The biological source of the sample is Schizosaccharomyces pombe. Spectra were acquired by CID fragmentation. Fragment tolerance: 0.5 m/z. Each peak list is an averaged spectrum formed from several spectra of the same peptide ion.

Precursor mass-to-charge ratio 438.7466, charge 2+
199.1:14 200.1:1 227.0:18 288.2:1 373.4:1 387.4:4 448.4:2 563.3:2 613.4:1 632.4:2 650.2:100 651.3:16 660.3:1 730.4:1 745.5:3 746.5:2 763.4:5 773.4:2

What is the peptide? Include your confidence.
LLSDGMLK
How sure: almost certain

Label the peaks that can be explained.
a2: 199.1
b2: 227.0
y4: 448.4
y6-H2O: 632.4
y6: 650.2
y6 13C: 651.3
b7: 730.4
y7-H2O: 745.5
y7: 763.4

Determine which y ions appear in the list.
y4, y6 and y7.

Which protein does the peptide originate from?
NAD-dependent malic enzyme (mae2, P40375), residues 482 to 489.

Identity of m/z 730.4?
The peak at m/z 730.4 is b7: the first 7 residues (LLSDGML), charge 1+.